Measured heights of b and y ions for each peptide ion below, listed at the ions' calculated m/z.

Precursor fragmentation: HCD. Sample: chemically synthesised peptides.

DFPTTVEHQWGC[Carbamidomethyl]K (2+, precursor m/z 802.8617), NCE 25
147.113 = 10 y1+ / 263.103 = 40 b2+ / 307.143 = 20 y2+ / 360.155 = 10 b3+ / 364.165 = 50 y3+ / 550.244 = 40 y4+ / 572.764 = 30 y9++ / 623.288 = 20 y10++ /
661.319 = 10 b6+ / 671.814 = 999 y11++ / 678.303 = 30 y5+ / 745.348 = 190 y12++ / 790.362 = 10 b7+ / 815.362 = 70 y6+ / 927.421 = 20 b8+ / 944.404 = 100 y7+ /
1043.473 = 60 y8+ / 1055.479 = 20 b9+ / 1144.520 = 50 y9+ / 1241.559 = 20 b10+ / 1245.568 = 50 y10+ / 1342.621 = 50 y11+

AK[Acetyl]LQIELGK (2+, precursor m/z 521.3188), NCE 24
147.113 = 20 y1+ / 204.134 = 140 y2+ / 242.150 = 809 b2+ / 317.218 = 110 y3+ / 355.234 = 200 b3+ / 400.747 = 10 y7++ / 446.261 = 120 y4+ / 483.293 = 50 b4+ /
485.800 = 220 y8++ / 559.345 = 130 y5+ / 596.377 = 50 b5+ / 687.404 = 320 y6+ / 725.419 = 50 b6+ / 800.488 = 999 y7+ / 838.503 = 40 b7+

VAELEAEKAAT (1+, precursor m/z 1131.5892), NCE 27
171.113 = 20 b2+ / 300.155 = 80 b3+ / 390.235 = 220 y4+ / 413.239 = 80 b4+ / 519.277 = 110 y5+ / 542.282 = 160 b5+ / 590.314 = 120 y6+ / 613.319 = 250 b6+ /
719.357 = 50 y7+ / 742.362 = 350 b7+ / 832.441 = 40 y8+ / 870.457 = 190 b8+ / 941.494 = 999 b9+ / 961.484 = 30 y9+ / 1012.531 = 859 b10+ / 1032.521 = 10 y10+

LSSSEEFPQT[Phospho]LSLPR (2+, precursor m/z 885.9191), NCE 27
175.119 = 60 y1+ / 201.123 = 50 b2+ / 272.172 = 430 y2+ / 385.256 = 160 y3+ / 472.288 = 300 y4+ / 496.252 = 70 y8++ / 504.230 = 70 b5+ / 569.786 = 50 y9++ /
585.372 = 110 y5+ / 633.273 = 110 b6+ / 780.341 = 170 b7+ / 877.394 = 110 b8+ / 991.497 = 999 y8+ / 1138.566 = 260 y9+ / 1267.608 = 80 y10+